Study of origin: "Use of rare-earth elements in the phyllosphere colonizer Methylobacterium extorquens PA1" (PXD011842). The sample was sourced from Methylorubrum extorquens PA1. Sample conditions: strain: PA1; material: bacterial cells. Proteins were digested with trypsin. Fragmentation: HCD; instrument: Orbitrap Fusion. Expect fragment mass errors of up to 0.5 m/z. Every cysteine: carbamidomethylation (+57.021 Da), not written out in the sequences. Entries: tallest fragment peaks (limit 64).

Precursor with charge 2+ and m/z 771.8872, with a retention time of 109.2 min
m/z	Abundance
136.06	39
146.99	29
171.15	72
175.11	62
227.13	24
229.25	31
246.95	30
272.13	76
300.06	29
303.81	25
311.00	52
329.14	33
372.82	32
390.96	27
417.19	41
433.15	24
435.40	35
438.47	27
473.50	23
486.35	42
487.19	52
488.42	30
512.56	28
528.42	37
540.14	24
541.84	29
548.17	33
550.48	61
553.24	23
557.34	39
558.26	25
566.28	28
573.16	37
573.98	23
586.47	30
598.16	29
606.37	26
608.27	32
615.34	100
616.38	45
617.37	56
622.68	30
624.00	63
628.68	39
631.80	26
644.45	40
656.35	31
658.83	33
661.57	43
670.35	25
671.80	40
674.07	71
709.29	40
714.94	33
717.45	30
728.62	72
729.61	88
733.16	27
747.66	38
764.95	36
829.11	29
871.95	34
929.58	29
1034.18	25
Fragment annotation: 329.14 y3 | 557.34 y5 | 670.35 y6 | 417.19 b3 | 146.99 a1 | 175.11 b1 or y1
Putative IDs:
- [Carbamyl]-MEIEDLVLPMPGR (prob. 0.40)
- none of these (prob. 0.60)
Neutral mass: 1541.760 Da